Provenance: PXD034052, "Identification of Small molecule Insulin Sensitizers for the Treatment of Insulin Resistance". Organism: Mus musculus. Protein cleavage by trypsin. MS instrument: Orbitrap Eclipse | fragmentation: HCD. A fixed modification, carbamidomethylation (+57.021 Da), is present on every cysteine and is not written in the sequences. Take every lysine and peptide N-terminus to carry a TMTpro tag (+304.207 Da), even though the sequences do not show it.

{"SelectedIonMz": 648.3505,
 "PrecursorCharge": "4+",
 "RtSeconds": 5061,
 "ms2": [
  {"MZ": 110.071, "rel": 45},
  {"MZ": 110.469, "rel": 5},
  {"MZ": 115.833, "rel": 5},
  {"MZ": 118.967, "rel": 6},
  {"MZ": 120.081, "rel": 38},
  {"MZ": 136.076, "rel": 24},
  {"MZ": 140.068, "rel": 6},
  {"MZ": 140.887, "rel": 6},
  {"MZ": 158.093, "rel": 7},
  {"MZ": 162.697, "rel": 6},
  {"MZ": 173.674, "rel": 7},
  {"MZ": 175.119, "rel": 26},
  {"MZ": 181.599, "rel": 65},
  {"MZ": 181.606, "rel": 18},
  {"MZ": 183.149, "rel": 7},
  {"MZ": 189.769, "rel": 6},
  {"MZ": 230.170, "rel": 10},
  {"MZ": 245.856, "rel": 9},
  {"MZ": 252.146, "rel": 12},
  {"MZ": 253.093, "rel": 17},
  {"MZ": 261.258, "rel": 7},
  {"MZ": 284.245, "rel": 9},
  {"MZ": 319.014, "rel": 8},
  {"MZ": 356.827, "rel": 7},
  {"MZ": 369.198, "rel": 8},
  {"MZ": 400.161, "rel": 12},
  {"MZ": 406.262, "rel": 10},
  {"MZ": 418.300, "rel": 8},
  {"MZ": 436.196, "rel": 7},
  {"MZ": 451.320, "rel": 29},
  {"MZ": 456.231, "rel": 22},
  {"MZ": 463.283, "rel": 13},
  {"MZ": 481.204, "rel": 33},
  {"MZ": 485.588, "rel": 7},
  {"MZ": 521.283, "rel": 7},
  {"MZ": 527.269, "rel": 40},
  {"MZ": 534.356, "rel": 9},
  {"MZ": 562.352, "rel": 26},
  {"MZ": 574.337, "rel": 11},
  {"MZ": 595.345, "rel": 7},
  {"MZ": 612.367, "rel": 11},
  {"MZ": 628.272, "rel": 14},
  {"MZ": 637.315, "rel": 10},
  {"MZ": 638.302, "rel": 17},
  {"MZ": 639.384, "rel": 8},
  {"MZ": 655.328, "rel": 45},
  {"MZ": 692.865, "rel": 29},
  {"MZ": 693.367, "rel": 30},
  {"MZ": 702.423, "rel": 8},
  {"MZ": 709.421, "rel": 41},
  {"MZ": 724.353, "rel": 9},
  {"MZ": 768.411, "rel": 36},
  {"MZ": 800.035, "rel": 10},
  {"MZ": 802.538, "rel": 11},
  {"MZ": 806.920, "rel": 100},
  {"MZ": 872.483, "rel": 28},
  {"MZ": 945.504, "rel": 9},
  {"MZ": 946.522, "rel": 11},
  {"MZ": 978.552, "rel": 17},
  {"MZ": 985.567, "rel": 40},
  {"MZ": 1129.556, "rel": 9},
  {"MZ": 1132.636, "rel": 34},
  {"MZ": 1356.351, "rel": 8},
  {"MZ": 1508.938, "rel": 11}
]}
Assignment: TGVFYLFHDLDPLLQASGHR
How sure: firm
Intensity explained: 66% | Taxon: Mus musculus | Residues the ladder does not order: H8-D9, L10-D11, P12-L13, G18-H19
What each peak is: y1 175.119 | y3 369.198 | y4 456.231 | y5 527.269 | y6 655.328 | y7 768.411 | y9 978.552 | b1 406.262 | b2 463.283 | b3 562.352 | b4 709.421 | b5 872.483 | b6 985.567 | b7 1132.636 | b9++ 692.865 | b11++ 806.920 | y1-NH3 158.093 | y6-H2O 637.315 | y6-NH3 638.302 | a3 534.356 | int HD 253.093 | int FHD 400.161 | int HDLD 481.204 | Imm-H 110.071 | Imm-F 120.081 | Imm-Y 136.076 | b9++ isotope 693.367